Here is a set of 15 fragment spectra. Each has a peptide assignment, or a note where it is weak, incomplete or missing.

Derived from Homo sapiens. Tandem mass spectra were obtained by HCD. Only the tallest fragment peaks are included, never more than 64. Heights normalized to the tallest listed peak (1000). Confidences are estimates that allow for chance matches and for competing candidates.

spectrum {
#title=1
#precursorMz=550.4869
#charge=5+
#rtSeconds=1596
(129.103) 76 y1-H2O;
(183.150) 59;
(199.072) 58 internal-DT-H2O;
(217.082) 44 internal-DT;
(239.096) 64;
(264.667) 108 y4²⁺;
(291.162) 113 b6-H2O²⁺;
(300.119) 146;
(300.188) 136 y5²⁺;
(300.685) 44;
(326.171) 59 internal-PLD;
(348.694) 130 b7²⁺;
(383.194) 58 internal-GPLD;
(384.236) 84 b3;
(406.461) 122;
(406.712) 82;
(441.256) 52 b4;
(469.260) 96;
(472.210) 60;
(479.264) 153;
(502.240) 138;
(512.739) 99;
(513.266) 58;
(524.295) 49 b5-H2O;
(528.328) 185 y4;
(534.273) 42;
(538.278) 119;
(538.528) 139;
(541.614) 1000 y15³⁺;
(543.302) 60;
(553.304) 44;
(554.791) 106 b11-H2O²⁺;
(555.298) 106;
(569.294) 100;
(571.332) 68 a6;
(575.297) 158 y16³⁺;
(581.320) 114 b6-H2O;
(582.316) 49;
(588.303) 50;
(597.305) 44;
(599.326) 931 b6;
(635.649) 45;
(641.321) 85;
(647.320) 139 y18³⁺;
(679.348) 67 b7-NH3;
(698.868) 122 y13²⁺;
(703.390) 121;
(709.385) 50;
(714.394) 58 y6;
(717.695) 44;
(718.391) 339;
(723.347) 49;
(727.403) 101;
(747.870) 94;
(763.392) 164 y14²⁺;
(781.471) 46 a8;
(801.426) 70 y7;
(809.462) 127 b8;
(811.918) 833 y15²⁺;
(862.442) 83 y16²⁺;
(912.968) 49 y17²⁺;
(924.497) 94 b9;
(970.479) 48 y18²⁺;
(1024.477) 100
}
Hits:
* RVQGTGPLDTTPEGRPGEVSDAPQRK - firm
Mods: none
Precursor mass error: +1.1 ppm
Explained intensity: 65%
Order not shown by the fragments: R1-Q3, T5-G6, G14-V19, P23-K26

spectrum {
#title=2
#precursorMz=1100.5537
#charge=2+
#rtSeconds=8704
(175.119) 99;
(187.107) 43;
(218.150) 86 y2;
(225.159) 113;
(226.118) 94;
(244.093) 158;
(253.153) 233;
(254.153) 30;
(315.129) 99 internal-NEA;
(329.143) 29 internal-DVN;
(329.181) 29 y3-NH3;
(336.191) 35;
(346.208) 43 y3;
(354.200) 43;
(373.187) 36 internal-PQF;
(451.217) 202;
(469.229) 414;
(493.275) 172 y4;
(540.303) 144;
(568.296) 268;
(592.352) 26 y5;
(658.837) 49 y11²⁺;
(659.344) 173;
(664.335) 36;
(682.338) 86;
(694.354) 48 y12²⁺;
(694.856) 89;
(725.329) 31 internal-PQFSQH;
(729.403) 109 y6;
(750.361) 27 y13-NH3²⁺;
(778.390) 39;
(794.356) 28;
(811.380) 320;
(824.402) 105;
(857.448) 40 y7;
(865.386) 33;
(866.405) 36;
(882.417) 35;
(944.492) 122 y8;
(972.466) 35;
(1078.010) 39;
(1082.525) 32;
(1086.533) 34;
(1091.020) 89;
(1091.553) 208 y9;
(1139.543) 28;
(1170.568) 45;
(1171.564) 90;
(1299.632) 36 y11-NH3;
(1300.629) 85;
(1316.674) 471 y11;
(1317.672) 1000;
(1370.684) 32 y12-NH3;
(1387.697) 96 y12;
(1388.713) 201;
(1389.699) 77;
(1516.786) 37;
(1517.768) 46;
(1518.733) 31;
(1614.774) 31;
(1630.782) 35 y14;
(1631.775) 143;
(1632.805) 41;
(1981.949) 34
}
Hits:
* [+42.0106]-IVTDVNEAPQFSQHVFQAK - firm
Mods: acetylation on the N-terminus
Precursor mass error: -1.4 ppm
Explained intensity: 27%
Order not shown by the fragments: I1-V5, N6-E7, P9-Q10, A18-K19

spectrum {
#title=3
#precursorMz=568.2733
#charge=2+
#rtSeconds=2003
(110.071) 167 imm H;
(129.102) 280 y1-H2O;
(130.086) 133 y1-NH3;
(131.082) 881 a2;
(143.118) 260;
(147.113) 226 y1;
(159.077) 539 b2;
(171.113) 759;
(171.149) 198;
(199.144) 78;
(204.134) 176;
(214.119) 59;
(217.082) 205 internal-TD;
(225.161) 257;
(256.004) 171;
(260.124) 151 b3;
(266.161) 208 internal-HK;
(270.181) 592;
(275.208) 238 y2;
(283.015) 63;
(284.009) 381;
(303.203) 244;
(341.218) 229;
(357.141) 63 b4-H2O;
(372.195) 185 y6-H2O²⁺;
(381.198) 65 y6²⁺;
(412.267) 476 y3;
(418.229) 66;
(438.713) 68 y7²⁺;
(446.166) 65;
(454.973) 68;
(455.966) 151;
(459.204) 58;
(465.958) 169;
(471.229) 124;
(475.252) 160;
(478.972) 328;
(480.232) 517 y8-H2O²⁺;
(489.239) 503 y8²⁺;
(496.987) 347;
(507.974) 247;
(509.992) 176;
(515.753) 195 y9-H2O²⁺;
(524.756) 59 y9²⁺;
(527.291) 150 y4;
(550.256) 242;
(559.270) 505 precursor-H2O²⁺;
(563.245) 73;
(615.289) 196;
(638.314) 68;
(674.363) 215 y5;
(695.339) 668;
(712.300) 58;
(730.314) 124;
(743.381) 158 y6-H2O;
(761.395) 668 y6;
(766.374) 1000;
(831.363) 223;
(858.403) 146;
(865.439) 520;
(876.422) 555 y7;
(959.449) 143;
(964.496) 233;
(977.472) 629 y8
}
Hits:
* SATDSFDHKK - firm
Mods: none
Precursor mass error: +1.3 ppm
Explained intensity: 47%
Order not shown by the fragments: none

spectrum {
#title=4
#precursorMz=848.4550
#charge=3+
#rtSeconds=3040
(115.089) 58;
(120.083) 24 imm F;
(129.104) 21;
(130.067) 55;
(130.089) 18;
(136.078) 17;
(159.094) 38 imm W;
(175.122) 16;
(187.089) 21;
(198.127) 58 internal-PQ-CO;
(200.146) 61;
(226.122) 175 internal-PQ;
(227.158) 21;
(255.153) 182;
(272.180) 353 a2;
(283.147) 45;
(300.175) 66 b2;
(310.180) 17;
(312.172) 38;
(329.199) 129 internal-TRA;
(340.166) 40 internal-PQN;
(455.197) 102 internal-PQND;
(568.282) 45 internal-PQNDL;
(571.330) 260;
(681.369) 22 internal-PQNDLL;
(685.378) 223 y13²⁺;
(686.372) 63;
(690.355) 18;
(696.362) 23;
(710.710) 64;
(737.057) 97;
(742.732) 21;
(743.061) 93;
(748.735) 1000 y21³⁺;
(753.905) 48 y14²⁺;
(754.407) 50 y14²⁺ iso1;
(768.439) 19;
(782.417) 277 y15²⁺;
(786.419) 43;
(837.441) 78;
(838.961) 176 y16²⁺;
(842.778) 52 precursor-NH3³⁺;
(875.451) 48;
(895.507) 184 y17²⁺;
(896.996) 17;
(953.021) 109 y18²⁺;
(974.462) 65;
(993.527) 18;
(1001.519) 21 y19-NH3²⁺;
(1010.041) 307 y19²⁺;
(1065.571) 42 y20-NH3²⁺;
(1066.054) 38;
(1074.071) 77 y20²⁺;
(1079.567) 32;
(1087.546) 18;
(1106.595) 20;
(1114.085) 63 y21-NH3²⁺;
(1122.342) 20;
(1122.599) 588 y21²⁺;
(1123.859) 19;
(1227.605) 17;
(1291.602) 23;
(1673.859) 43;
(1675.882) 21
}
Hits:
* WIPQNDLLGHPKTRAFITHGGAN - good
Mods: none
Precursor mass error: +9.4 ppm
Explained intensity: 71%
Order not shown by the fragments: W1-I2, P11-N23

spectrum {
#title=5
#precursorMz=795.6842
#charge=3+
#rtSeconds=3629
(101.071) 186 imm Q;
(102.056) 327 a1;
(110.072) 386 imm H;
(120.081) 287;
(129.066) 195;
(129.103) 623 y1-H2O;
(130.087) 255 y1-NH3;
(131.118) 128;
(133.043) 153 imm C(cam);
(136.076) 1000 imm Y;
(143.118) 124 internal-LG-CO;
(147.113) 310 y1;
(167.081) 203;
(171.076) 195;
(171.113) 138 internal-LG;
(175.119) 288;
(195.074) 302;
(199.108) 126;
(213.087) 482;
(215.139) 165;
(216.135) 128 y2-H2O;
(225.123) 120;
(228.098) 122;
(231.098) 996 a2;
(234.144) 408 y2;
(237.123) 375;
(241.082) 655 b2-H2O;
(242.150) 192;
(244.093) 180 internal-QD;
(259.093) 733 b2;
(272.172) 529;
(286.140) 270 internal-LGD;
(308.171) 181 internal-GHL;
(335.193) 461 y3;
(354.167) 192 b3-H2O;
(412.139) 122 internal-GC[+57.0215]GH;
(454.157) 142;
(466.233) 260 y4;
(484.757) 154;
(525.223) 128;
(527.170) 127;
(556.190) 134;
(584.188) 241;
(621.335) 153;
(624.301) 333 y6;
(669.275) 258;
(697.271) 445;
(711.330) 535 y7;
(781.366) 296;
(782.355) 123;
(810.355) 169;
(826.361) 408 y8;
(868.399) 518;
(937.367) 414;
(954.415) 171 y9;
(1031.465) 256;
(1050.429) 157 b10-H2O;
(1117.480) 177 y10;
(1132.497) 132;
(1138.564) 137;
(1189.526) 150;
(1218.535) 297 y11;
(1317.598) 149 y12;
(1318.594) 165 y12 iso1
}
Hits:
* EELGDGC[+57.0215]GHLVTYQDSGTMTSK - firm
Mods: carbamidomethylation on C7
Precursor mass error: +2.0 ppm
Explained intensity: 58%
Order not shown by the fragments: L3-L10, G17-T18

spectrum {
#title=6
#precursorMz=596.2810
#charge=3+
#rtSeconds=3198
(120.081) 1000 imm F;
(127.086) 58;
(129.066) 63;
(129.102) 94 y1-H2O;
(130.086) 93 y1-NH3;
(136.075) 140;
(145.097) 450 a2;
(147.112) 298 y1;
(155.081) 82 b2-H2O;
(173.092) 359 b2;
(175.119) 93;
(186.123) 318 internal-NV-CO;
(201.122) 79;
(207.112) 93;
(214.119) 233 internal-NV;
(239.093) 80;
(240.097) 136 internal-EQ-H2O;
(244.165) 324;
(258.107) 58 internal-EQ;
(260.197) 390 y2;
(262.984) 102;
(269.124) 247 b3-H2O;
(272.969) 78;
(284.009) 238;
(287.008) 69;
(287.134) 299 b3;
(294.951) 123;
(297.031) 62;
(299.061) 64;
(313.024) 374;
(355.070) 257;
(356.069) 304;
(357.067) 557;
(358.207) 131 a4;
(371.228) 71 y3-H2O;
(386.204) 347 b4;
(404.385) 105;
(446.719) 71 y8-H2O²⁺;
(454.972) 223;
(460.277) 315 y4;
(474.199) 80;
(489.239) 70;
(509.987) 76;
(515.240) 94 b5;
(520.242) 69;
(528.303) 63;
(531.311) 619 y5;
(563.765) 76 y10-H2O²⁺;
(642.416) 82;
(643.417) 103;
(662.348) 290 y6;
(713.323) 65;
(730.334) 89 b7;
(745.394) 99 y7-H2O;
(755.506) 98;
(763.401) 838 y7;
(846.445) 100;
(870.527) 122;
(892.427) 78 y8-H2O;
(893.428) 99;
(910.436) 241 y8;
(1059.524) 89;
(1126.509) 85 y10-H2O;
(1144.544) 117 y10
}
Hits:
* ATNVEQSFM[+15.9949]TMAAEIK - firm
Mods: oxidation on M9
Precursor mass error: -3.7 ppm
Explained intensity: 62%
Order not shown by the fragments: A1-T2, A13-E14

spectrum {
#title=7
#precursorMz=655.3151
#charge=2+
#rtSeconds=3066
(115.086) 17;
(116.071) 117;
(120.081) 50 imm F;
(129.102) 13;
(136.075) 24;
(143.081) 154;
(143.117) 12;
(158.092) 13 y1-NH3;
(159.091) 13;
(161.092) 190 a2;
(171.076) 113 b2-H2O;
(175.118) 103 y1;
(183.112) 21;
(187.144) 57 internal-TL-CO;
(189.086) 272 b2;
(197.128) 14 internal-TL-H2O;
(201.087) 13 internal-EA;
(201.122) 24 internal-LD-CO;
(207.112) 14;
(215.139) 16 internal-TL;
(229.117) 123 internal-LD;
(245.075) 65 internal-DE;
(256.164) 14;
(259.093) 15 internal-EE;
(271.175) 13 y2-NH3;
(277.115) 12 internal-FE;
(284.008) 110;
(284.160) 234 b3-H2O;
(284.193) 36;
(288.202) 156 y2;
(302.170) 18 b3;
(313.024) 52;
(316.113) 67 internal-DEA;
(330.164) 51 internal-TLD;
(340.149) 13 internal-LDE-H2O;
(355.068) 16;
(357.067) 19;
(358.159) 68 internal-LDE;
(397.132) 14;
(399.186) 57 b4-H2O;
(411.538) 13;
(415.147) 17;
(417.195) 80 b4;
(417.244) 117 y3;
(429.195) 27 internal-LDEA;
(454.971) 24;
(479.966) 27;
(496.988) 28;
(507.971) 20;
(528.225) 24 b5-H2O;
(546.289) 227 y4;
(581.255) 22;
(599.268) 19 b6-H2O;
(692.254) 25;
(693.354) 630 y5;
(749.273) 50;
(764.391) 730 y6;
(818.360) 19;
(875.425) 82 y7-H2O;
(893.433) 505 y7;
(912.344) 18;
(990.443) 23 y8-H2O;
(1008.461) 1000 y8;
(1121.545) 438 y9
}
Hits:
* STLDEAFEELR - firm
Mods: none
Precursor mass error: -3.1 ppm
Explained intensity: 86%
Order not shown by the fragments: S1-T2

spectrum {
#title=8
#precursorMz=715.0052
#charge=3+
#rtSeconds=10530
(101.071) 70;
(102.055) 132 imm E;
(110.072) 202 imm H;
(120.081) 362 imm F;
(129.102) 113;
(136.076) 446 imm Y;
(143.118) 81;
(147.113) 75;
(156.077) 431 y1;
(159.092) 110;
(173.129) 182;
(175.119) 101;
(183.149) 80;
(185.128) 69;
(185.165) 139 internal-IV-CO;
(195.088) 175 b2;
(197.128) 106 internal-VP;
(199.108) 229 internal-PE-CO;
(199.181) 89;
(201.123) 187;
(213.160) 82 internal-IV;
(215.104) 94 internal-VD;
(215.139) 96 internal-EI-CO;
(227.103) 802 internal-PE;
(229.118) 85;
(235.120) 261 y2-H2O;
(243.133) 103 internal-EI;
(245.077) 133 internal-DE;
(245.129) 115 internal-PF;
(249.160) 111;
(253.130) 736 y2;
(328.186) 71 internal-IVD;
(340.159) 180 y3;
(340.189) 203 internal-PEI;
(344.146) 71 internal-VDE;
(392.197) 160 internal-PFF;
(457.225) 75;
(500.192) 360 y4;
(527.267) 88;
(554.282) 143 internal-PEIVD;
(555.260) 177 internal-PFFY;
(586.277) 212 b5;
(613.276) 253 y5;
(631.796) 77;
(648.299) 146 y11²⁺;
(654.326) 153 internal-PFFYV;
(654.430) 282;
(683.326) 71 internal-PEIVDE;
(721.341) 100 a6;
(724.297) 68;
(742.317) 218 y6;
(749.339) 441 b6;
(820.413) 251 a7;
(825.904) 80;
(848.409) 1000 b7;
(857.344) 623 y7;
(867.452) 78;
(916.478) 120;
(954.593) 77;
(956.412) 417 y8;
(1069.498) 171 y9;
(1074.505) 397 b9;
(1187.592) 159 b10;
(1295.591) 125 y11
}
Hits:
* GHPFFYVPEIVDELC[+57.0215]SPH - firm
Mods: carbamidomethylation on C15
Precursor mass error: +2.7 ppm
Explained intensity: 82%
Order not shown by the fragments: G1-H2, P3-F5, P8-E9

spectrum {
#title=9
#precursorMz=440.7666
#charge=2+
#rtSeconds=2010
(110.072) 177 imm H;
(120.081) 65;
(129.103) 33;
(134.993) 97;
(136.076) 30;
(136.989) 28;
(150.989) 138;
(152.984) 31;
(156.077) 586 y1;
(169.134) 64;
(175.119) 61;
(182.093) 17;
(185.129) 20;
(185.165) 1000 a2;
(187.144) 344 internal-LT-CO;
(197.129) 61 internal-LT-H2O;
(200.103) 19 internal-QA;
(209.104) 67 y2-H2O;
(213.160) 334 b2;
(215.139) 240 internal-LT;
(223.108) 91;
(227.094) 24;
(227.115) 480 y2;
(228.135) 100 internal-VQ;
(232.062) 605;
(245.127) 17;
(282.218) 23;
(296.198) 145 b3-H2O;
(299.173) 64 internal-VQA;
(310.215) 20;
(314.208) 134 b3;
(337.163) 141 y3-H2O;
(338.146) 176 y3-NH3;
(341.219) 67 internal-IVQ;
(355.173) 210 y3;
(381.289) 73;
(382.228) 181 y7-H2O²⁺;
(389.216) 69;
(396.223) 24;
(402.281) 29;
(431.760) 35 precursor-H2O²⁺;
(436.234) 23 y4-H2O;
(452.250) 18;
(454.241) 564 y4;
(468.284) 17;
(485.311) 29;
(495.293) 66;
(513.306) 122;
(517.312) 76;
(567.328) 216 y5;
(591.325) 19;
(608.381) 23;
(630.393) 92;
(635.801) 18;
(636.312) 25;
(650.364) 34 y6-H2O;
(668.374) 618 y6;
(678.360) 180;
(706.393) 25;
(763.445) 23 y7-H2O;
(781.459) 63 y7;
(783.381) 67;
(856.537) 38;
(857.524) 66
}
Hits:
* VLTIVQAH - firm
Mods: none
Precursor mass error: +1.0 ppm
Explained intensity: 71%
Order not shown by the fragments: none

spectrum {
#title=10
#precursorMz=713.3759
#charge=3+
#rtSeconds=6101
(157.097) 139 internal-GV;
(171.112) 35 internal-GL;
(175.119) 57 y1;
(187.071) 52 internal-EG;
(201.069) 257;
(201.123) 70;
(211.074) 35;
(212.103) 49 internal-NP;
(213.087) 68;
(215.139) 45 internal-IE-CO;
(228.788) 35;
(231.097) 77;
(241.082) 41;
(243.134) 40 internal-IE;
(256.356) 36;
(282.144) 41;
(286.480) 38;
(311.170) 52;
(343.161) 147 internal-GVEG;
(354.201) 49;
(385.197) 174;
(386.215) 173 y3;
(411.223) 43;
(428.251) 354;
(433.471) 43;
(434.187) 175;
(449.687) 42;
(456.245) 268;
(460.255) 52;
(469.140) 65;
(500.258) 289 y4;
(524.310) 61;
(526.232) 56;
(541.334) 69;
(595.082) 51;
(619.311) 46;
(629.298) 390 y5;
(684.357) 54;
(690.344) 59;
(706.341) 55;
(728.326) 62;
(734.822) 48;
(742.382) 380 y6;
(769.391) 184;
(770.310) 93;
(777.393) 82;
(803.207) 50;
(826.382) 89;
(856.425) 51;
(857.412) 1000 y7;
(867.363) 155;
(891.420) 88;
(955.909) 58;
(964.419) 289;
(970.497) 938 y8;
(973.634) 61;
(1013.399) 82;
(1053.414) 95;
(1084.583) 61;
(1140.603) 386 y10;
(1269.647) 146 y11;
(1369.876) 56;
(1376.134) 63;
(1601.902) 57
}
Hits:
* [+43.0058]-QQKRKGVEGLIDIENPNR picked at isotope +1 - tentative
* [+43.0058]-QQ[+0.9840]KRKGVEGLIDIENPNR - speculative
* [+43.0058]-Q[+0.9840]QKRKGVEGLIDIENPNR - speculative

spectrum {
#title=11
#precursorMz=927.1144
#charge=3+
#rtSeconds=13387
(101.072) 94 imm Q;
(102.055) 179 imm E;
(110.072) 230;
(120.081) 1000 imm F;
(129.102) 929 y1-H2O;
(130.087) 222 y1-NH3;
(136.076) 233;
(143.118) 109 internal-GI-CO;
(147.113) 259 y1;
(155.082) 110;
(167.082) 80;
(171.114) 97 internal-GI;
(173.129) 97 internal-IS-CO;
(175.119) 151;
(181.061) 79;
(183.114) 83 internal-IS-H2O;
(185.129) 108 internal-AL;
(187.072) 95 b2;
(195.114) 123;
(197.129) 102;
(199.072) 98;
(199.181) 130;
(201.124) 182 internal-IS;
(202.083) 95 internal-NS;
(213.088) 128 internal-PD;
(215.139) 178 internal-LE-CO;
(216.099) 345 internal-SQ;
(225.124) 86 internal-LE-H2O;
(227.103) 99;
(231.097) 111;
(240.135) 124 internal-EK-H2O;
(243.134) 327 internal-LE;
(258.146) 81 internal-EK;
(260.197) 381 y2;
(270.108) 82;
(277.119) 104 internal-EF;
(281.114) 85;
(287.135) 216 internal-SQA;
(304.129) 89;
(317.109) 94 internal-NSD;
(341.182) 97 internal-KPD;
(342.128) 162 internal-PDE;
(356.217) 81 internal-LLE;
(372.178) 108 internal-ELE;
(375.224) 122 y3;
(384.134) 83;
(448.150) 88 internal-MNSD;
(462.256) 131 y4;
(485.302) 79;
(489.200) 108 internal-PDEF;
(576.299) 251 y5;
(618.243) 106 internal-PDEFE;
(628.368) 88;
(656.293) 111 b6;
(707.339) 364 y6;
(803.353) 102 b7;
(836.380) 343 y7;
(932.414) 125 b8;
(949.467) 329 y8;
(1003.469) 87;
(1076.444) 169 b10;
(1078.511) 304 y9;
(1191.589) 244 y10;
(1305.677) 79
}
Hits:
* GEKPDEFESGISQALLELEMNSDLK - firm
Mods: none
Precursor mass error: -2.0 ppm
Explained intensity: 80%
Order not shown by the fragments: G1-E2, K3-E6, S9-G10, I11-L15

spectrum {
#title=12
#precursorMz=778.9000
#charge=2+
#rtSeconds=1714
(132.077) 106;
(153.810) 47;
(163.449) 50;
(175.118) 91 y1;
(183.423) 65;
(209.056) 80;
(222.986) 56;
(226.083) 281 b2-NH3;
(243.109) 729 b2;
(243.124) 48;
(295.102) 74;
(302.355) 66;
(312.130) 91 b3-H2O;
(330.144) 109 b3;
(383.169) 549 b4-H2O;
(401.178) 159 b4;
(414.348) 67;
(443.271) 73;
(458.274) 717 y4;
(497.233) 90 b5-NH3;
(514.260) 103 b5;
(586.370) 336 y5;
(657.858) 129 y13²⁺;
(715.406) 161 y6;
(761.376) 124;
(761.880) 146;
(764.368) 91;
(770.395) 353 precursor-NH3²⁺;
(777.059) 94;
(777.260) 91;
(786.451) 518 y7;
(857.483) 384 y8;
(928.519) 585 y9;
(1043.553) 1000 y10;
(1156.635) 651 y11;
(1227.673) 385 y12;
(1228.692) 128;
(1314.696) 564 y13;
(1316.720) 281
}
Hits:
* NQSAIDAAAEKPSVR - firm
Mods: none
Precursor mass error: -6.4 ppm
Explained intensity: 83%
Order not shown by the fragments: N1-Q2, P12-V14

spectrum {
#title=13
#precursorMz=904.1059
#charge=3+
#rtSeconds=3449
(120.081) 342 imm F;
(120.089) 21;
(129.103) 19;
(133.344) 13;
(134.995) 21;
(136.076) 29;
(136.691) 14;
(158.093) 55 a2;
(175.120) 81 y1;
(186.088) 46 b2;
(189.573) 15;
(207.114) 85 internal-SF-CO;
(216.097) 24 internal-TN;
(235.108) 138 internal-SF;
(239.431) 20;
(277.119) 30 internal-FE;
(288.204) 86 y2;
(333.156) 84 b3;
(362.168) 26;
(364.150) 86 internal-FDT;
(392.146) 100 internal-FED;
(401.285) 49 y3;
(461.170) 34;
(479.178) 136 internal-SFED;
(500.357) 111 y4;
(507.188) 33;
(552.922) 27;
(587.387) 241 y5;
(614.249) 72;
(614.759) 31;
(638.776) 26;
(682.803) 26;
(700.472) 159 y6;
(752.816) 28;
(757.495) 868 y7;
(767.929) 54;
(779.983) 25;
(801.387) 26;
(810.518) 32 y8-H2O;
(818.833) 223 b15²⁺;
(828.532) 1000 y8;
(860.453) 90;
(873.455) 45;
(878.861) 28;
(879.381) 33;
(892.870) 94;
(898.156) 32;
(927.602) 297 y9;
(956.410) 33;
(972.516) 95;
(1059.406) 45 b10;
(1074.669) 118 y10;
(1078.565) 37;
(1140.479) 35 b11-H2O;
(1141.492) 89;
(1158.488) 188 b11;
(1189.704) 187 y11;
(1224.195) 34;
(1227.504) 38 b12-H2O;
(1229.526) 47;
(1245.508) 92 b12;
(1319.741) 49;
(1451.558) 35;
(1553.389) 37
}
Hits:
* NAFDTNHDGSVSFEDFVAGLSVILR - firm
Mods: none
Precursor mass error: -2.8 ppm
Explained intensity: 79%
Order not shown by the fragments: N1-A2, D4-S10, F13-E14

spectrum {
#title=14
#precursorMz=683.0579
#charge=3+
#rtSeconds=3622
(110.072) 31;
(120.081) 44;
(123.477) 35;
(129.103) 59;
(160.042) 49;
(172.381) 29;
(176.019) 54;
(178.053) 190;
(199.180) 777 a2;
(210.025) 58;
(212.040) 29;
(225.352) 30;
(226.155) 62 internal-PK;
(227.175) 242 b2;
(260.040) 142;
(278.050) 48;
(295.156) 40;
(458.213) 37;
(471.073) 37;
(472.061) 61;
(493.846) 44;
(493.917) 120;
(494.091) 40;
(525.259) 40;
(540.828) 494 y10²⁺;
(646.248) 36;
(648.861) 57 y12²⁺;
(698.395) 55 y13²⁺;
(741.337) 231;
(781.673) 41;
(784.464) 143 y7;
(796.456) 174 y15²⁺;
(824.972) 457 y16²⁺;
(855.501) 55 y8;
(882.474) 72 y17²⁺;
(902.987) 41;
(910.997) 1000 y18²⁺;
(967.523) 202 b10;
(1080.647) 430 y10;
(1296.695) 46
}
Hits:
* LLGDGPVVTDPKAPNVVVTR - good
Mods: none
Precursor mass error: +2.2 ppm
Explained intensity: 72%
Order not shown by the fragments: P6-V7, T9-D10, P11-K12, P14-R20

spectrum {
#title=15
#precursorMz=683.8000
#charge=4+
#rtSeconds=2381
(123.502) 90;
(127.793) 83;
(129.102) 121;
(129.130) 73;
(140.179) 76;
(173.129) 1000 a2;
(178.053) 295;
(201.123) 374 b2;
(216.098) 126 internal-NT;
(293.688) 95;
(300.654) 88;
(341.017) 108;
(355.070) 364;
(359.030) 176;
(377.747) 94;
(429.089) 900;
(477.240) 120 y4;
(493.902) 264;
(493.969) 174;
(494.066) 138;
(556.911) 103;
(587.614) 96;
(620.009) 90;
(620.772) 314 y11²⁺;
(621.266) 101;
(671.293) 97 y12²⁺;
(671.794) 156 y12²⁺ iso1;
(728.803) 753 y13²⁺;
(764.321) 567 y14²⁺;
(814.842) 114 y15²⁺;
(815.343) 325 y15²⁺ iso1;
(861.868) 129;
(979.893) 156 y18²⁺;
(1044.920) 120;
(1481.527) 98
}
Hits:
* SLLDNTESDQTADTDASESHHSTNR picked at isotope +1 - good
Mods: none
Explained intensity: 51%
Order not shown by the fragments: S1-L2, L3-E7, S8-Q10, D15-H21, S22-R25